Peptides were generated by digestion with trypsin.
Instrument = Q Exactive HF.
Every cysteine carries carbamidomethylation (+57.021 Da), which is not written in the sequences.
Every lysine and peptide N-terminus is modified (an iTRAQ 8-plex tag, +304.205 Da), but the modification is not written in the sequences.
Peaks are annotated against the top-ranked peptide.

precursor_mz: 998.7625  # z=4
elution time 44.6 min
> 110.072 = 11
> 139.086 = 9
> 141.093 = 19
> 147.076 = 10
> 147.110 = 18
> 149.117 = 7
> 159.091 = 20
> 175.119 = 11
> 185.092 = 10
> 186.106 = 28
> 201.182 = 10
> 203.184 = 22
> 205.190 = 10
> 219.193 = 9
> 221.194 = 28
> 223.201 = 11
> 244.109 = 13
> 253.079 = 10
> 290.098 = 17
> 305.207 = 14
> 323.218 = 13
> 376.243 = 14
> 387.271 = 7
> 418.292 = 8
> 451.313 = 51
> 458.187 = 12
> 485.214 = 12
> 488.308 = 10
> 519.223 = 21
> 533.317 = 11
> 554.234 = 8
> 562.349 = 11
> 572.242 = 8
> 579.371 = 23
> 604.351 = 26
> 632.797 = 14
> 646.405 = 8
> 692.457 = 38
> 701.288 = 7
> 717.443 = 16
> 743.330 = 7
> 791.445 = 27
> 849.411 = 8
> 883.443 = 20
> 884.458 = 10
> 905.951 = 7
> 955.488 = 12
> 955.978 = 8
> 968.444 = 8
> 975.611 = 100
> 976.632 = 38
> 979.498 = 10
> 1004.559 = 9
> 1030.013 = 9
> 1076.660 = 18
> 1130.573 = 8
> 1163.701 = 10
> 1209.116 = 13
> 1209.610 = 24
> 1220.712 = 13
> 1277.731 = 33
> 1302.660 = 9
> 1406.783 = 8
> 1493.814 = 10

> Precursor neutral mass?
It comes to 3991.021 Da, via (m/z − 1.00728) × 4.

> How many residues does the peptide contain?
It contains 34 residues.

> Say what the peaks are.
975.611 [y6+] | 451.313 [y1+] | 692.457 [y3+] | 1277.731 [y10+] | 579.371 [y2+] | 159.091 [W immonium] | 1076.660 [y7+] | 244.109 [int GW] | 1220.712 [y9+] | 955.488 [b16++] | 562.349 [y2-NH3+] | 110.072 [H immonium] | 533.317 [b2+] | 1163.701 [y8+] | 488.308 [y6++] | 1493.814 [y12+] | 185.092 [int PS] | 418.292 [b1+] | 1406.783 [y11+] | 849.411 [b14++] | 646.405 [b3+] | 905.951 [b15++]

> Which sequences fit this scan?
  IDIPAQGHAASGDCIVSGWGTTSEGGSTPSVLQK (firm, 98%)

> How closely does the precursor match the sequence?
+0.1 ppm, based on a calculated m/z of 998.7624.